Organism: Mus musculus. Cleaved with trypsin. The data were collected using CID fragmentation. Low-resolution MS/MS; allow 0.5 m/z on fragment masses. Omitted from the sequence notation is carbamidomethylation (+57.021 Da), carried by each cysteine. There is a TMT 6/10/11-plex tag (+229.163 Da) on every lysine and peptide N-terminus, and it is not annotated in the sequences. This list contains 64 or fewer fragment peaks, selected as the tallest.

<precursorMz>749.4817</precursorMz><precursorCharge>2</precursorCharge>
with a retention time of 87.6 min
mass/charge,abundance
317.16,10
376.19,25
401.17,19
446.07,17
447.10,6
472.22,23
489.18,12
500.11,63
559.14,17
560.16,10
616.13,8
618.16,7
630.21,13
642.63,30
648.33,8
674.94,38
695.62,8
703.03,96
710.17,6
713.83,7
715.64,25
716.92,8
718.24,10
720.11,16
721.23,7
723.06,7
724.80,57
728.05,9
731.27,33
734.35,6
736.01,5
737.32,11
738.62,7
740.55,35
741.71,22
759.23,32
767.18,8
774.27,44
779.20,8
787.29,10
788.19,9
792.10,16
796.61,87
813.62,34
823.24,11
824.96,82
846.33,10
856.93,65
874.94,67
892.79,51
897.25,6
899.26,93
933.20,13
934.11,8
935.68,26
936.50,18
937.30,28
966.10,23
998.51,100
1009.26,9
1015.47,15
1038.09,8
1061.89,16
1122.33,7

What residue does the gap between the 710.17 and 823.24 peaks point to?
Between the peaks lies a gap of 113.07, matching leucine or isoleucine (L/I), for which the residue mass is 113.08.

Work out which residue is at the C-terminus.
Lysine, K.

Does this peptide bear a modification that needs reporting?
No modifications to list.

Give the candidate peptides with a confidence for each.
  NGVPLLWIK | 90%

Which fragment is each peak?
998.51,y6
500.11,b3
740.55,precursor-H2O++
376.19,y1
472.22,a3 or y2-NH3
401.17,b2
489.18,y2
823.24,b6
710.17,b5

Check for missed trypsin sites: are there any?
Count: 0.